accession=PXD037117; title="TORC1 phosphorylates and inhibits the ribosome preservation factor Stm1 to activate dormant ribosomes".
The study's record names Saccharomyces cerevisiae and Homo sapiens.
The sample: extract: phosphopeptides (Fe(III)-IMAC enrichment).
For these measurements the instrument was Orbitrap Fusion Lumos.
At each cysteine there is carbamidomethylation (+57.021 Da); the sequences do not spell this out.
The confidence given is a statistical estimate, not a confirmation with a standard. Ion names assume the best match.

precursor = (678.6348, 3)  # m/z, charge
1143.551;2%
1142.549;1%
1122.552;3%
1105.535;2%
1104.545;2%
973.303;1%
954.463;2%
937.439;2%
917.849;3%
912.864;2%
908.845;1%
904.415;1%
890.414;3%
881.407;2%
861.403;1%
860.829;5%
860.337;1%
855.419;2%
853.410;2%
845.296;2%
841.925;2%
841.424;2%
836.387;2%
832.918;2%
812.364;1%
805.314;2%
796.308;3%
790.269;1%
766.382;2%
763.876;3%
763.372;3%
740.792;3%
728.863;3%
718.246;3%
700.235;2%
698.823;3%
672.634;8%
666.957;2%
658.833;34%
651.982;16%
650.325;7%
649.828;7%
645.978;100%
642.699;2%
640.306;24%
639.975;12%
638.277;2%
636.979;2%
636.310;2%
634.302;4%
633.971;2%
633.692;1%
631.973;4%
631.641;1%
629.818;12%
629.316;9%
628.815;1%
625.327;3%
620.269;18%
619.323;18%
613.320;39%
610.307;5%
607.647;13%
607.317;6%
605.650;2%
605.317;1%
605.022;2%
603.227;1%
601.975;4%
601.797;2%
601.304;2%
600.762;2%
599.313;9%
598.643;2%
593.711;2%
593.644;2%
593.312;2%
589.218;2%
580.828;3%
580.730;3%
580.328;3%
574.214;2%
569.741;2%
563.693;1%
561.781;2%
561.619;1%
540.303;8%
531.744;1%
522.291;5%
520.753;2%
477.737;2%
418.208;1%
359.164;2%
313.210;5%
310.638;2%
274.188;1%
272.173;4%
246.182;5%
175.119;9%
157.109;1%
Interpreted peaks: 645.978: parent-H3PO4³⁺, 658.833: y13²⁺, 620.269: b5-H3PO4, 175.119: y1, 672.634: parent-H2O³⁺, 650.325: y13-NH3²⁺, 649.828: y13-H2O²⁺, 610.307: y12²⁺, 313.210: b2, 718.246: b5, 728.863: y15-H3PO4²⁺, 1122.552: y11, 890.414: y17-H3PO4²⁺, 310.638: b5-H3PO4²⁺, 601.797: y12-NH3²⁺, 853.410: y8, 561.781: y11²⁺, 359.164: b6-H3PO4²⁺, 700.235: b5-H2O, 1105.535: y11-NH3, 937.439: y9-NH3, 881.407: b17-H3PO4²⁺, 954.463: y9, 766.382: y7, 601.304: y12-H2O²⁺, 1104.545: y11-H2O, 836.387: y8-NH3, 477.737: y9²⁺, 812.364: y16-H3PO4²⁺, 157.109: b2²⁺, 418.208: y8-H2O²⁺
Interpretation: RRS[+79.9663]AS[+79.9663]PPPATSSSSSSRR (0.99)
Modified residues: phosphorylation on S3 and phosphorylation on S5 | Molecular formula: C73H130N30O34P2 | Calculated monoisotopic mass: 2032.8841 Da | Error: -0.7 ppm | Backbone bonds with an ion: 8 of 17